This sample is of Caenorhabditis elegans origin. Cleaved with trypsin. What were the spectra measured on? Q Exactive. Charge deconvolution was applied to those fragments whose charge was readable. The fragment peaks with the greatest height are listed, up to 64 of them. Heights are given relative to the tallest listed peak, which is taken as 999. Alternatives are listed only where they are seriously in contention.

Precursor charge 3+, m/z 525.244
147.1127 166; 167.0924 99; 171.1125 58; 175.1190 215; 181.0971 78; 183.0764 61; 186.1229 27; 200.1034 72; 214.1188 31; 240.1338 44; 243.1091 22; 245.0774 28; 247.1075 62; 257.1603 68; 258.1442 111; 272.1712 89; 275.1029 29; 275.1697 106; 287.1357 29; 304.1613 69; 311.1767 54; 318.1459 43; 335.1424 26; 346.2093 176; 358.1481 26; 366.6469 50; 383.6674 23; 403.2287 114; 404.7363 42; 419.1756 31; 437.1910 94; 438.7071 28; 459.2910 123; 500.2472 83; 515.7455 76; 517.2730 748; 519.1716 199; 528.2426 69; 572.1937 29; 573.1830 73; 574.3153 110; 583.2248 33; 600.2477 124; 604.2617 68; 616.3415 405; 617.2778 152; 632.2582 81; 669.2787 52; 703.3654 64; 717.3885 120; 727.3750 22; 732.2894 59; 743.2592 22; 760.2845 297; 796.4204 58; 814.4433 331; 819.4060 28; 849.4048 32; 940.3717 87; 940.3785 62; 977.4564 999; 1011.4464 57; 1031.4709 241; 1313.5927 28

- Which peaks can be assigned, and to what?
  - y1, 175.1190
- internal VN-CO, 186.1229
- internal VN, 214.1188
- b2, 243.1091
- y2-NH3, 287.1357
- y2, 304.1613
- internal H[Carbamidomethyl]Y, 358.1481
- y3, 403.2287
- b3-H2O, 419.1756
- b3, 437.1910
- y4-NH3, 500.2472
- y4, 517.2730
- b4-NH3, 583.2248
- b4, 600.2477
- y5, 616.3415
- y6, 717.3885
- a5, 732.2894
- b5-NH3, 743.2592
- b5, 760.2845
- y7, 814.4433
- b7-H2O, 940.3717

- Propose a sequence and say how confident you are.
  NQH[Carbamidomethyl]YC[Carbamidomethyl]PTVNVER (0.85)

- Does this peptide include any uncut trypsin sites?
  None present.